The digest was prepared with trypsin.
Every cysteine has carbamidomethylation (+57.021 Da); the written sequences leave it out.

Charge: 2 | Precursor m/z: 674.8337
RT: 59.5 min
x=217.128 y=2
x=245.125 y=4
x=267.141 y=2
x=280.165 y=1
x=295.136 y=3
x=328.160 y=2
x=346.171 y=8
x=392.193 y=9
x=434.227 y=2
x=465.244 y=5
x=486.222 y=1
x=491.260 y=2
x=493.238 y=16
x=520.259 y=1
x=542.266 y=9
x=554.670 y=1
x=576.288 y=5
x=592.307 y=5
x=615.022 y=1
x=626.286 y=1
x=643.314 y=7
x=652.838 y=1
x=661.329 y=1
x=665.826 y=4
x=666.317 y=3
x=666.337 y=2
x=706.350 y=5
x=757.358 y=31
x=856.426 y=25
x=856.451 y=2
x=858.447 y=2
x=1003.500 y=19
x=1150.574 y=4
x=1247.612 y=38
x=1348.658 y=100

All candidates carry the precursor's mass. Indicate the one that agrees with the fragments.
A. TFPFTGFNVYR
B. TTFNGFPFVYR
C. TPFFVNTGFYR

C - TPFFVNTGFYR. Compare the matched b and y ions: 5 for A, 1 for B and 11 for C.

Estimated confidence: 99%
Peak annotations: internal PF (245.125); b3-H2O+ (328.160); b3+ (346.171); internal PFF (392.193); a4+ (465.244); internal PFFV (491.260); b4+ (493.238); y4+ (542.266); b5+ (592.307); y5-NH3+ (626.286); y5+ (643.314); parent-H2O++ (665.826); parent-NH3++ (666.317); b6+ (706.350); y6+ (757.358); y7+ (856.426); y8+ (1003.500); y9+ (1150.574); y10+ (1247.612); parent+ (1348.658)